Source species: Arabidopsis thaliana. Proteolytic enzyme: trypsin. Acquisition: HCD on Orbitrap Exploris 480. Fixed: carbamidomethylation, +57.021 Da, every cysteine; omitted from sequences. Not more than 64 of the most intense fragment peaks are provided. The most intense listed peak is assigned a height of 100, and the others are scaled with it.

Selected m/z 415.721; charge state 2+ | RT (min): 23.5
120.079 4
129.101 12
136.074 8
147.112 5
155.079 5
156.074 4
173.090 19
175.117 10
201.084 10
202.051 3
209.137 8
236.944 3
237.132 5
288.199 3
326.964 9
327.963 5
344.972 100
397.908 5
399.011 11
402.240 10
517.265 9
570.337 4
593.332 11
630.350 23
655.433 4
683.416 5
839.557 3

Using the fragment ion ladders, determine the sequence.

Given a precursor m/z of 415.721 and a charge of 2+, the neutral mass equals 829.427 Da.

For the y series, read from the C-terminus and start from water plus a proton (19.018):
y1 175.117: +156.099 = R
y2 288.199: +113.082 = L/I
y3 402.240: +114.041 = N
y4 517.265: +115.025 = D
y5 630.350: +113.085 = L/I
Gap from the last y ion to MH+: 200.08 = tentatively A + E, order unknown

Putting the steps together: <200.08>LDNLR. This is not a full sequence. L = Leu or Ile.

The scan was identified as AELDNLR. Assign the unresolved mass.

AE accounts for the 200.08 gap (calc. 200.080).
Its calculated mass is 829.429 Da, and the precursor gives 829.427.

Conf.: almost certain
Fragment matches: a2 at 173.090, y1 at 175.117, b2 at 201.084, y2 at 288.199, y3 at 402.240, y4 at 517.265, y5 at 630.350